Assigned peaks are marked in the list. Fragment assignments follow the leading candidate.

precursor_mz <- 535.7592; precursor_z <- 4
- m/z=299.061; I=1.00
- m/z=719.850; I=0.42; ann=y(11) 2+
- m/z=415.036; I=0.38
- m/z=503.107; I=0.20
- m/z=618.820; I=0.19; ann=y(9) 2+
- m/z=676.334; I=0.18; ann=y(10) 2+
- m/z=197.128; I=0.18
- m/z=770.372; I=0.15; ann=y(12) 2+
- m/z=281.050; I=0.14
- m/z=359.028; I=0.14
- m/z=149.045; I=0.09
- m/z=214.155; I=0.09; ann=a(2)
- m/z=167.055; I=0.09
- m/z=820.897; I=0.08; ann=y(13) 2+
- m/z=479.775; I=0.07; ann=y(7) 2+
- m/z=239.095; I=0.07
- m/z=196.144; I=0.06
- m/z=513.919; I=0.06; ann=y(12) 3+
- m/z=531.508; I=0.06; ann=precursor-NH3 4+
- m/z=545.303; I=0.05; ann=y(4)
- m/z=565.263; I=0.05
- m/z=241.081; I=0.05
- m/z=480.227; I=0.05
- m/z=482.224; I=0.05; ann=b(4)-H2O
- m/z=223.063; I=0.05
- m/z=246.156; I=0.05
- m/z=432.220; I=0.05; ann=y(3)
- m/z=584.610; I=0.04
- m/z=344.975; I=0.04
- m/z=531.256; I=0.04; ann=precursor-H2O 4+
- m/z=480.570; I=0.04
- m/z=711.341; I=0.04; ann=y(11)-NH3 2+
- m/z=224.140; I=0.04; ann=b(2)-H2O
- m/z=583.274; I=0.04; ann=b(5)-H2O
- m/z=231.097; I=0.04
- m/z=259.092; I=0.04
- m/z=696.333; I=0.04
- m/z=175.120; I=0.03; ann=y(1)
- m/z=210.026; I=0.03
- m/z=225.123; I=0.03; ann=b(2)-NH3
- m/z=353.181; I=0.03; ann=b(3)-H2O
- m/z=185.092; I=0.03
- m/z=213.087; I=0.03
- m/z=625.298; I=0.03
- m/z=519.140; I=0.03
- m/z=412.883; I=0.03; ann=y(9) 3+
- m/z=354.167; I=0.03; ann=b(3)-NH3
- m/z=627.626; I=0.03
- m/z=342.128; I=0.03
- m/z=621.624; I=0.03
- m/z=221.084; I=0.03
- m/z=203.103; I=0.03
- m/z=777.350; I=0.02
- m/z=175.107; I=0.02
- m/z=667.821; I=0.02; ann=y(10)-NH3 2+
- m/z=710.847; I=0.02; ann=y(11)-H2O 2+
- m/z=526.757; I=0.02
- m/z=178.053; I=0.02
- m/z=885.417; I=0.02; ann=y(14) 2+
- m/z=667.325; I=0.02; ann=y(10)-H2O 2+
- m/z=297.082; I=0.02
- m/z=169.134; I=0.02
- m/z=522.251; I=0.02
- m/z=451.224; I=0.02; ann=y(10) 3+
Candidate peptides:
1. QIEETTSDYDREKLQER - 0.99
Formula: C88H142N26O36 | Error: -0.1 ppm | Neutral mass: 2139.008 Da | Order not shown by the fragments: Q1-E3, Y9-D10, R11-K13, Q15-E16

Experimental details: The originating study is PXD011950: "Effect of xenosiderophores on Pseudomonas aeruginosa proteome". Organism: Pseudomonas aeruginosa PAO1. Experimental condition: strain: PAO1; material: cell lysate; medium: iron-starvation medium. The proteins underwent trypsin digestion. The data come from Q Exactive.